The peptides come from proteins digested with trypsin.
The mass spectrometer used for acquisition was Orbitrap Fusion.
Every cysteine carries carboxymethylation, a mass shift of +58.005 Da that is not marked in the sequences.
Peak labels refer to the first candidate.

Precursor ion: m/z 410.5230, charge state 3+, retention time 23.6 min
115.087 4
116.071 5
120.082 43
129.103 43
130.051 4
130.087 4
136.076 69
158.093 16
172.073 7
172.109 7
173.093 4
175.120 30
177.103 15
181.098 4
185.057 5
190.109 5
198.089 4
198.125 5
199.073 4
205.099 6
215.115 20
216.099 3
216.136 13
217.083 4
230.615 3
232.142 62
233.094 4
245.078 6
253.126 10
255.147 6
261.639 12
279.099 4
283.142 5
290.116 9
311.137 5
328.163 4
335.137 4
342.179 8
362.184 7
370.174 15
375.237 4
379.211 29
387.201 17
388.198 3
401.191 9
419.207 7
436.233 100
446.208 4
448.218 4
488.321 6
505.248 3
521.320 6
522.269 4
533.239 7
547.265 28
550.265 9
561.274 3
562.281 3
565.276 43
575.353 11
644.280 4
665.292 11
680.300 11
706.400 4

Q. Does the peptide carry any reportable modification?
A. Modifications to report: none.

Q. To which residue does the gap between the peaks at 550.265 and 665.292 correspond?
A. The peaks are 115.027 apart, matching aspartate (D) with residue mass 115.027.

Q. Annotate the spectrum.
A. 120.08 immonium F, 136.08 immonium Y, 158.09 y1-NH3, 172.07 internal-GN, 175.12 y1, 177.10 internal-GF-CO, 190.11 y3^2, 198.13 b2-H2O, 205.10 internal-GF, 215.12 y2-NH3, 216.14 b2, 217.08 internal-DE-CO, 232.14 y2, 245.08 internal-DE, 255.15 b3-H2O, 279.10 internal-YD, 283.14 y5^2, 335.14 internal-GNY, 362.18 y3-NH3, 370.17 b4-NH3, 379.21 y3, 387.20 b4, 419.21 y4-NH3, 436.23 y4, 522.27 a5, 533.24 b5-NH3, 547.27 y5-H2O, 550.27 b5, 565.28 y5, 665.29 b6, 680.30 y6

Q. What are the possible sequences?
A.
#1 SKGNYDEGFGR (confidence 0.98)

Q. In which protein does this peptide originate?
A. LIM domain-containing protein 2 (Limd2, Q8BGB5), residues 99 to 109.

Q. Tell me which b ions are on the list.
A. b2, b4, b5 and b6.

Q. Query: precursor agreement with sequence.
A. The calculated m/z comes out at 410.5230, for an error of -0.1 ppm.

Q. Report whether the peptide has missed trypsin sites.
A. 1: after K2.